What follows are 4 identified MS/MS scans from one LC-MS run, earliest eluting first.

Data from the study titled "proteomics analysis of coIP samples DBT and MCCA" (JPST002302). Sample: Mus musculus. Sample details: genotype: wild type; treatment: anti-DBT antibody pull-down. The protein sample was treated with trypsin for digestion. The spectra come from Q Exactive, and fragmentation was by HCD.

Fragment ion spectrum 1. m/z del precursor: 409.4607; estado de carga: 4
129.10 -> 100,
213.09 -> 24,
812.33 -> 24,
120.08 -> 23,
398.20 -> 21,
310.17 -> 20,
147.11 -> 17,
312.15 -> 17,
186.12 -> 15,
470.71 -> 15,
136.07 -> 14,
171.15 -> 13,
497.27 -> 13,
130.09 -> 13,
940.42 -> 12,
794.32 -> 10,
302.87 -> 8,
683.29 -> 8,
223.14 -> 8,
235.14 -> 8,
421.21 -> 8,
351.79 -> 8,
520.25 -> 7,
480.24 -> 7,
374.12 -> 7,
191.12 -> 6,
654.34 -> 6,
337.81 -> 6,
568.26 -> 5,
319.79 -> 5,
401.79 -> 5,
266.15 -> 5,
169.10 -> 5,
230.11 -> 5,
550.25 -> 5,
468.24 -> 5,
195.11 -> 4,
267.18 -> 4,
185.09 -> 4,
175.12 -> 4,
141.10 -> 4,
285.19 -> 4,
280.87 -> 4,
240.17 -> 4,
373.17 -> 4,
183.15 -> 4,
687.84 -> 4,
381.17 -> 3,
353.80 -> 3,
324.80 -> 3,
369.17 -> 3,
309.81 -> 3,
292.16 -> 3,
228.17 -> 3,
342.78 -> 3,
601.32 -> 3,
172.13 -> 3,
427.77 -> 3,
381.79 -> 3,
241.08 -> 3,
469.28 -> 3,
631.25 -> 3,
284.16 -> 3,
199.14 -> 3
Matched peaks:
mz,ion
129.10,y1-H2O
130.09,y1-NH3
136.07,imm(Y)
147.11,y1
169.10,b2-NH3
186.12,b2
266.15,b3-NH3
292.16,y2-H2O
310.17,y2
312.15,int. PDV
373.17,int. KED
374.12,int. EDE
381.17,b4-NH3
398.20,b4
421.21,y3-H2O
469.28,a5
470.71,y7++
480.24,b5-NH3
497.27,b5
520.25,y8++
550.25,y4-H2O
568.26,y4
683.29,y5
794.32,y6-H2O
812.33,y6
940.42,y7
Suggested sequence: GKPDVVVKEDEEYK
Confidence in the match: 99%
Modified residues: none | Residues whose order the peaks leave open: G1-K2, P3-D4

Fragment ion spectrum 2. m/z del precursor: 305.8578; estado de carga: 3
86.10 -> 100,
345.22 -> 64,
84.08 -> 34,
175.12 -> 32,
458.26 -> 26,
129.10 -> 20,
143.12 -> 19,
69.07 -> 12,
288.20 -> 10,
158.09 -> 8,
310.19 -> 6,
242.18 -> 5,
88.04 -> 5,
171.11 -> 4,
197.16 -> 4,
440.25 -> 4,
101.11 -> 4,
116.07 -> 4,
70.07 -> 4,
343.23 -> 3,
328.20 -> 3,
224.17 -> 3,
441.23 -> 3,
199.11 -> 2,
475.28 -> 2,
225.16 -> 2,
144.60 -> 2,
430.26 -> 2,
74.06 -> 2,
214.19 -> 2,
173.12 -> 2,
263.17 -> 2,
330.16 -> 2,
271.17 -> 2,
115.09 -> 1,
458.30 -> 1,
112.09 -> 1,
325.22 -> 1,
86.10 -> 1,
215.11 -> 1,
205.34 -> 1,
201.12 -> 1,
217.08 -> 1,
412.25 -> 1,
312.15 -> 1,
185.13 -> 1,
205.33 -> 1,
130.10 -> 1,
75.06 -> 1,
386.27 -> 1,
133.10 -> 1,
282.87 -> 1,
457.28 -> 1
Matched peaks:
mz,ion
74.06,imm(T)
84.08,imm(K-NH3)
86.10,imm(L/I)
88.04,imm(D)
101.11,a1
112.09,imm(R-NH3)
143.12,int. IG-CO
144.60,y2++
158.09,y1-NH3
171.11,int. IG
173.12,y3++
175.12,y1
214.19,a2
217.08,int. TD
224.17,b2-H2O
225.16,b2-NH3
242.18,b2
271.17,y2-NH3
288.20,y2
312.15,int. LTD-H2O
325.22,b3-H2O
328.20,y3-NH3
330.16,int. LTD
343.23,b3
345.22,y3
430.26,a4
440.25,b4-H2O
441.23,b4-NH3
458.26,b4
458.30,y4
Suggested sequence: KLTDIGIR
Confidence in the match: 99%
Modified residues: none | Residues whose order the peaks leave open: K1-L2

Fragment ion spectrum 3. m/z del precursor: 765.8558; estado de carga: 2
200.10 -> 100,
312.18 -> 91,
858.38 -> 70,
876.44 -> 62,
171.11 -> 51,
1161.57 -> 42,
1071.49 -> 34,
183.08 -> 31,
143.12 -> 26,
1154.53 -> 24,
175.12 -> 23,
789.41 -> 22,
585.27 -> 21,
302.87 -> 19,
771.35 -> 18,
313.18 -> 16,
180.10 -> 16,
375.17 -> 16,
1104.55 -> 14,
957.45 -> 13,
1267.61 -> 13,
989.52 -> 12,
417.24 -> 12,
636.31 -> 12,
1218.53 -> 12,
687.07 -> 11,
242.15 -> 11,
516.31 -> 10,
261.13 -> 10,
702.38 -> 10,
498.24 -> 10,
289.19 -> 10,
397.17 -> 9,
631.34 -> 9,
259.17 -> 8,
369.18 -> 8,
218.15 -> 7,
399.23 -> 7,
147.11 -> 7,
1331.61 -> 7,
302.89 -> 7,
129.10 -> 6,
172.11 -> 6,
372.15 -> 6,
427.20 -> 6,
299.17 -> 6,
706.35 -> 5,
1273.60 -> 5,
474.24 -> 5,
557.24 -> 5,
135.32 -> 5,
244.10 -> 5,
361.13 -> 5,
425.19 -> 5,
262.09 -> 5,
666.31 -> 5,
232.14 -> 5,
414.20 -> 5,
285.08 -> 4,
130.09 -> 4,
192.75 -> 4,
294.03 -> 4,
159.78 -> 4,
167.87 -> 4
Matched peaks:
mz,ion
172.11,a2
175.12,y1
183.08,b2-NH3
200.10,b2
242.15,int. QI
261.13,int. IM[+15.9949]
262.09,int. M[+15.9949]N
312.18,y2
313.18,b3
375.17,int. IM[+15.9949]N
427.20,y3
474.24,int. IM[+15.9949]NV
498.24,y4
557.24,b5-NH3
585.27,y5
666.31,y11++
771.35,y6
858.38,y7
957.45,y8
1071.49,y9
1154.53,y10-CH4SO
1218.53,y10
1267.61,y11-CH4SO
1331.61,y11
Suggested sequence: AQIM[+15.9949]NVSWSADHR
Confidence in the match: 99%
Modified residues: oxidation on M4 | Residues whose order the peaks leave open: A1-Q2

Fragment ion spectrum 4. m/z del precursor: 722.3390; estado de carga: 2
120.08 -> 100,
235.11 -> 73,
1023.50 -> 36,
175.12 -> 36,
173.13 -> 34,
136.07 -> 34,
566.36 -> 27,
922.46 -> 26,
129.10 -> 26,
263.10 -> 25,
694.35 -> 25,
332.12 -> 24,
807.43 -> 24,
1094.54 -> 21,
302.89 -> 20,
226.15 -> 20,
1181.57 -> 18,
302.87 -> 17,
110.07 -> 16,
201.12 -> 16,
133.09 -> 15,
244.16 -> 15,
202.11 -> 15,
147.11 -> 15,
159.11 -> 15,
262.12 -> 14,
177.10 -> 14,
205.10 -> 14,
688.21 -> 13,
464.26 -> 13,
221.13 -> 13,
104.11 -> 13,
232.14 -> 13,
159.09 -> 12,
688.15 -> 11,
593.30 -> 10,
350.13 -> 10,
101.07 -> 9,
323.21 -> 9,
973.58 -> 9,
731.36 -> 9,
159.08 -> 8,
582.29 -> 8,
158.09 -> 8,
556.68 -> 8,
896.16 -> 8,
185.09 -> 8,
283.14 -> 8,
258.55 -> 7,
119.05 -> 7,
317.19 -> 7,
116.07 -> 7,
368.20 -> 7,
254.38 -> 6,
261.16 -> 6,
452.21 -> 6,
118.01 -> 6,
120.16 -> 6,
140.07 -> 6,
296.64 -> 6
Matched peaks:
mz,ion
120.08,imm(F)
158.09,y1-NH3
159.08,int. SA
175.12,y1
235.11,a2
263.10,b2
317.19,y3
332.12,b3-H2O
350.13,b3
464.26,y4
582.29,y11-H2O++
593.30,y5
694.35,y6
807.43,y7
922.46,y8
1023.50,y9
1094.54,y10
1181.57,y11
Suggested sequence: DFSATDLTEFAAR
Confidence in the match: 99%
Modified residues: none | Residues whose order the peaks leave open: D1-F2